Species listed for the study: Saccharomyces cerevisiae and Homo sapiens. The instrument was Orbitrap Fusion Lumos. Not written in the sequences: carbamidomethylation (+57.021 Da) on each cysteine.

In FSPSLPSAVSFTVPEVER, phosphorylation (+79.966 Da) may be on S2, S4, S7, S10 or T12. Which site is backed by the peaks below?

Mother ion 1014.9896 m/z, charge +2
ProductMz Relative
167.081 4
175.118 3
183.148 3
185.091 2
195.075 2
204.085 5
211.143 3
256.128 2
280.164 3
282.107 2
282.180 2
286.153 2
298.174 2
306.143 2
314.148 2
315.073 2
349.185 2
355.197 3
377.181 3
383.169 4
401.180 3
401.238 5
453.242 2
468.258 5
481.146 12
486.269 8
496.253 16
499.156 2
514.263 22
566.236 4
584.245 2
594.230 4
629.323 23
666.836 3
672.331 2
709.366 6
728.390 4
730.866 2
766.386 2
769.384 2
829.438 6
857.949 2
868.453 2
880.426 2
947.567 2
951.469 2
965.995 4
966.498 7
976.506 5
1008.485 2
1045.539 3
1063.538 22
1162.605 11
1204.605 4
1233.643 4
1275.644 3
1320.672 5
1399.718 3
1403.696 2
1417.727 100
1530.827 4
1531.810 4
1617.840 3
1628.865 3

There is a fit between b2 at 315.073, y16(2+) at 857.949 and y15 at 1617.840 and S2, and none between b2 at 315.073, y16(2+) at 857.949 and y15 at 1617.840 and S4. Ion(s) y13(2+) at 709.366, y12 at 1320.672 and y13 at 1417.727: match for S2, no match for S7. S2, not S10, is consistent with y9 at 1063.538, y10 at 1162.605 and y13 at 1417.727. The modification resides on S2; written in full, FS[Phospho]PSLPSAVSFTVPEVER.

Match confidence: very strong, 99%
What each peak is: int(PS-H2O) 167.081, y1 175.118, int(LP-CO) 183.148, int(PS) 185.091, int(LP) 211.143, int(PSA) 256.128, int(PSL-H2O) 280.164, y2-H2O 286.153, int(PSL) 298.174, b3-H3PO4 314.148, b2 315.073, int(PSAV) 355.197, b4-H3PO4 401.180, b4-H2O 481.146, b4 499.156, b5-H3PO4 514.263, b5-H2O 594.230, y5 629.323, y13(2+) 709.366, y6 728.390, b8-H3PO4 769.384, y7 829.438, y16(2+) 857.949, b9-H3PO4 868.453, precursor-H3PO4(2+) 965.995, precursor-H3PO4(2+) M+1 966.498, y8 976.506, y9 1063.538, y10 1162.605, y11 1233.643, y12 1320.672, b14-H3PO4 1399.718, y13 1417.727, y15 1617.840